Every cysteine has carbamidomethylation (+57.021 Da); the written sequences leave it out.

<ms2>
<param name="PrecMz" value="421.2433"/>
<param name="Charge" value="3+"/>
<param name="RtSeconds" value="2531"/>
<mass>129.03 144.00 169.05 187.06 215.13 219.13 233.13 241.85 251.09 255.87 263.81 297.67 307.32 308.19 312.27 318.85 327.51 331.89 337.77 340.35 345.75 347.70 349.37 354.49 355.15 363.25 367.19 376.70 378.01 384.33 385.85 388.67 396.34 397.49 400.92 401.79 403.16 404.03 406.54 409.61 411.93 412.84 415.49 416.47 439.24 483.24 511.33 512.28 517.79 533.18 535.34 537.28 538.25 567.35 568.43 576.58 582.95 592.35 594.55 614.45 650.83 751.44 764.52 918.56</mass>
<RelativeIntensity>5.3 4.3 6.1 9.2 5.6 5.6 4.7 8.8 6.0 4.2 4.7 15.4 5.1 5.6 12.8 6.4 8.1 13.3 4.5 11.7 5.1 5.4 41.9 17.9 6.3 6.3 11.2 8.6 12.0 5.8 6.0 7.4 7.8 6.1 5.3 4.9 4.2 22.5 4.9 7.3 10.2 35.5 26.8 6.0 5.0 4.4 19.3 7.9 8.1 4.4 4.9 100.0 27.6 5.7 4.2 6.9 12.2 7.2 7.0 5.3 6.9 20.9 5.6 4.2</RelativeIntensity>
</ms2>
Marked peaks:
367.19	y3 +YGK
537.28	y5 +GI
751.44	y7 +TL
376.70	y7^2
582.95	y11^2
396.34	b4
511.33	b5 +D
363.25	b7^2 +TL
187.06	y2-NH3
297.67	b6-H2O^2
354.49	b7-H2O^2
415.49	precursor-H2O^3
512.28	b5 13C
538.25	y5 13C
Possible sequences:
1) PGKIDTLGIYGK (prob. 99%)
Monoisotopic mass: 1260.7078 Da
Mass error: +0.2 ppm
Intensity explained: 42%
Bond coverage: 5 of 11
Residues the ladder does not order: G2-I4, T6-L7, G8-I9, Y10-K12

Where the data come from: Origin (species): Canis lupus familiaris. Recorded for this sample: treatment: GST-galectin 8 pull-down; extract: apical biotinylation and two-step affinity purification. The peptides come from proteins digested with trypsin. Instrument = LTQ Orbitrap Elite; fragmentation = CID. Expect fragment mass errors of up to 0.5 m/z.